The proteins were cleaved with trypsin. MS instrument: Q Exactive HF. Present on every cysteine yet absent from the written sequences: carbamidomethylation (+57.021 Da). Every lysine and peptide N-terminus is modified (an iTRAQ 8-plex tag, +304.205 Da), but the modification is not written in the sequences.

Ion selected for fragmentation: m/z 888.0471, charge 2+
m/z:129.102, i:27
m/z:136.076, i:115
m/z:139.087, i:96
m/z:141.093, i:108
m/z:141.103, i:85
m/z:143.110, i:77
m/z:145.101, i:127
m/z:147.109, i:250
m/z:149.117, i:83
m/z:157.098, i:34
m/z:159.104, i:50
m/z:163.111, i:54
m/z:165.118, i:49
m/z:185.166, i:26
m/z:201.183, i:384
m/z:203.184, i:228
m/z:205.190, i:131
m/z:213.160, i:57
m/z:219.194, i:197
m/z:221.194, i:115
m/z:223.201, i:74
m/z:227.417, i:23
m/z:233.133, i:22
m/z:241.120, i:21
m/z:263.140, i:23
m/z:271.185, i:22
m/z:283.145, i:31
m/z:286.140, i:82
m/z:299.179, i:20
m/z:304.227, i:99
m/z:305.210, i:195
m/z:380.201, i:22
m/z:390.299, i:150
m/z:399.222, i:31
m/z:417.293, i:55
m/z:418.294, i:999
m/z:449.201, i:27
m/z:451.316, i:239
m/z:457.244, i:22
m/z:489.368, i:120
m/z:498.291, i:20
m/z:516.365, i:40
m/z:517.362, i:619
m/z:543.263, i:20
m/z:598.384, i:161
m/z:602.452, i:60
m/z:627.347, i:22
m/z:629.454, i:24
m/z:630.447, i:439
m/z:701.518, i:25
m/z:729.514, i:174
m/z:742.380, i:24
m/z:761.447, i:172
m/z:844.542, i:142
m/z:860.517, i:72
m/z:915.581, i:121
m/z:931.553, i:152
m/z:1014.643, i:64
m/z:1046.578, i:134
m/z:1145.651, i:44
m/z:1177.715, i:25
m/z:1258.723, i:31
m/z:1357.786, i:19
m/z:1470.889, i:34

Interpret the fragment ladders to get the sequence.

For the precursor at m/z 888.0471 in charge state 2+, the neutral mass is 1774.080 Da.

y ladder from the C-terminus, baseline water + proton = 19.018:
y1 451.316: +432.298 = K(+304.21)
y2 598.384: +147.068 = F
y? 1046.578: +448.194 = a gap of unknown composition
y? 1145.651: +99.073 = V
y? 1258.723: +113.072 = L/I
y? 1357.786: +99.063 = V
Interval from the last y ion to the full peptide (MH+): 417.30 = L/I with the terminal +304.21

b series | from N-terminus | start H+ (1.007):
b1 418.294: +417.287 = L/I with the terminal +304.21
b2 517.362: +99.068 = V
b3 630.447: +113.085 = L/I
b4 729.514: +99.067 = V
b? 1177.715: +448.201 = a gap of unknown composition
From the final b ion to the whole peptide (MH+ minus water): 579.36 = possibly F + K(+304.21) (order not shown)

Reading, N- to C-terminus: LVLV{448.201}FK (unresolved stretches are given as masses). L is written for L/I.

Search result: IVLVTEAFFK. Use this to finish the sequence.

448.201: TEAF, 448.196 by calculation
Calculated mass 1774.085 Da; observed 1774.080 Da.

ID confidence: near certain, 99%
Peak assignments: 451.316 -> y1, 598.384 -> y2, 1046.578 -> y6, 1145.651 -> y7, 1258.723 -> y8, 1357.786 -> y9, 418.294 -> b1, 517.362 -> b2, 630.447 -> b3, 729.514 -> b4, 1177.715 -> b8, 390.299 -> a1, 489.368 -> a2, 602.452 -> a3, 701.518 -> a4, 185.166 -> VL-CO internal, 213.160 -> VL internal, 449.201 -> TEAF internal, 305.210 -> cleaved tag